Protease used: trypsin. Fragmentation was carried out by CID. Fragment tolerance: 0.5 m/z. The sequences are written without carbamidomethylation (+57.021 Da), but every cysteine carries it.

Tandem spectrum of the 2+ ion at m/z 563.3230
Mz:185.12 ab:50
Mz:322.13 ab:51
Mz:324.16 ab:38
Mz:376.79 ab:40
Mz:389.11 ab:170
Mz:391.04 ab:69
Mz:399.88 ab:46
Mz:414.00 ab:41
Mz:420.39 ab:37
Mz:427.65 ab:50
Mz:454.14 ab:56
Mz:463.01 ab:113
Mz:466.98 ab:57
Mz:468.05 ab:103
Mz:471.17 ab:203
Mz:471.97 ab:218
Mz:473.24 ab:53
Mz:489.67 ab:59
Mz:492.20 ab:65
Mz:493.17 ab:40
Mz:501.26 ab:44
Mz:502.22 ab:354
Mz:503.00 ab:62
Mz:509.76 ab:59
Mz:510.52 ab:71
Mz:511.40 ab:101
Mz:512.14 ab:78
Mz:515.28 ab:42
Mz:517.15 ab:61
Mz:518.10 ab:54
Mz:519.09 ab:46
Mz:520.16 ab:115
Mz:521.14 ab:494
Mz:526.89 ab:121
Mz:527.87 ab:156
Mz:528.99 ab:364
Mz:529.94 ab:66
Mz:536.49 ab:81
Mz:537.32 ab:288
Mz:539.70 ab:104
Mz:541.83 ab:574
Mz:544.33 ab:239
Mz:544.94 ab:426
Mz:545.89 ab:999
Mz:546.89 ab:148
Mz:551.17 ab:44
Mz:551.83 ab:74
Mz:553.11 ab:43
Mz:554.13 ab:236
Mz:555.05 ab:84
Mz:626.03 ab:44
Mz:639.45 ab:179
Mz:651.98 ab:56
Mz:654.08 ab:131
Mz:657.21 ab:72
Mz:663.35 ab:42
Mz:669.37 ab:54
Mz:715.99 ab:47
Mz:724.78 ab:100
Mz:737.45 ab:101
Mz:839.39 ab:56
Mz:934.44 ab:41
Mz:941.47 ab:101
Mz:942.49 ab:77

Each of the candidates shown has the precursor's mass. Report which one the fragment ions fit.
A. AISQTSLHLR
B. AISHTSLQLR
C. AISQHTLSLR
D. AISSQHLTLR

D - AISSQHLTLR. Matched b and y ion counts: 7 for A, 7 for B, 7 for C and 9 for D.

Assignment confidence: 0.99
Ion assignments:
502.22,y4
554.13,precursor-H2O 2+
471.17,y8 2+
639.45,y5
389.11,y3
527.87,y9 2+
941.47,y8
737.45,b7
942.49,y8 13C
185.12,b2
934.44,b9-NH3